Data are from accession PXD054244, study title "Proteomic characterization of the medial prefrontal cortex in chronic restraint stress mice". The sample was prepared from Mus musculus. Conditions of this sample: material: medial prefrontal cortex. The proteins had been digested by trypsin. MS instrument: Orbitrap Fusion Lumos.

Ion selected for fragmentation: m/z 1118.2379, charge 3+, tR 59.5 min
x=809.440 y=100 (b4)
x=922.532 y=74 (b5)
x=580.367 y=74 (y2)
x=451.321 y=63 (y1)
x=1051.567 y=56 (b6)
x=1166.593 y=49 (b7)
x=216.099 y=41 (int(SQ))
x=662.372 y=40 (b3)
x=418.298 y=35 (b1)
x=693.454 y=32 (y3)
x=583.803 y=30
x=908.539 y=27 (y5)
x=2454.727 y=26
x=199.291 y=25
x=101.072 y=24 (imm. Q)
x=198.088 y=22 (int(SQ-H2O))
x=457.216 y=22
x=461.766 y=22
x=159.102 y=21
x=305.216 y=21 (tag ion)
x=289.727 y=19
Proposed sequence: [TMTpro]-LEDFLEDSQESQIFSGSDISQLEK[TMTpro] [90%]
PTMs: a TMTpro tag on the N-terminus and a TMTpro tag on K24
Formula: C134[13C]14H232N30[15N]4O53
Mass error: +1.9 ppm
Cleavages seen: 10 of 23
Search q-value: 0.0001
Measured neutral mass: 3351.692 Da
Residues the ladder does not order: E2-D3, S8-I19, S20-Q21